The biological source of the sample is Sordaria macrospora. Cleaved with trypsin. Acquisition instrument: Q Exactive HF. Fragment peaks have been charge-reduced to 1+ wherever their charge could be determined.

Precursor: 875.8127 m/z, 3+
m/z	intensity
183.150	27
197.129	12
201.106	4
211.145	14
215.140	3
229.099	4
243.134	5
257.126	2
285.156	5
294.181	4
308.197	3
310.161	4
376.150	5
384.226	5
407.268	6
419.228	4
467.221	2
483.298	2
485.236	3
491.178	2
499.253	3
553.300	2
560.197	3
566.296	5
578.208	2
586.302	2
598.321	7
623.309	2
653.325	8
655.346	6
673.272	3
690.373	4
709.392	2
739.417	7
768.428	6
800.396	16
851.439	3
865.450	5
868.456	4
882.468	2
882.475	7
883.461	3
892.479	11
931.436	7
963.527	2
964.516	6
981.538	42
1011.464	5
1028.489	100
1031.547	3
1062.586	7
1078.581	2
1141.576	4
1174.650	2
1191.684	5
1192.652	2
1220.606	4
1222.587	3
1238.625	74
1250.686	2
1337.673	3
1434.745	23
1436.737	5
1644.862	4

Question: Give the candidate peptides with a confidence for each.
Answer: IEAGQVGINVPIPVPLPMFSFTGNK
Conf.: almost certain
Not ruled out: none

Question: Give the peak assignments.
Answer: 419.228 -> y4, 566.296 -> y5, 653.325 -> y6, 800.396 -> y7, 931.436 -> y8, 1028.489 -> y9, 1141.576 -> y10, 1238.625 -> y11, 1434.745 -> y13, 243.134 -> b2, 499.253 -> b5, 598.321 -> b6, 655.346 -> b7, 768.428 -> b8, 882.468 -> b9, 981.538 -> b10, 1078.581 -> b11, 1191.684 -> b12, 1011.464 -> y9-17, 1220.606 -> y11-18, 865.450 -> b9-17, 963.527 -> b10-18, 964.516 -> b10-17, 1174.650 -> b12-17, 215.140 -> a2, 183.150 -> internal PI-28, 197.129 -> internal VP, 201.106 -> internal PM-28, 211.145 -> internal PI, 229.099 -> internal PM, 257.126 -> internal AGQ, 285.156 -> internal GQV, 294.181 -> internal PVP, 308.197 -> internal PIP, 384.226 -> internal VGIN, 407.268 -> internal VPIP

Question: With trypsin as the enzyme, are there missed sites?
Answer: Missed sites: 0.

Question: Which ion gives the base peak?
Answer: For m/z 1028.489, the assignment is y9: the last 9 residues (PMFSFTGNK), charge 1+.

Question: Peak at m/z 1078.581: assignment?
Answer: The peak at m/z 1078.581 is assigned to b11, which represents the first 11 residues (IEAGQVGINVP), charge 1+.

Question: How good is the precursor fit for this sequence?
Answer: The m/z calculates to 875.8085, so the error is +4.8 ppm.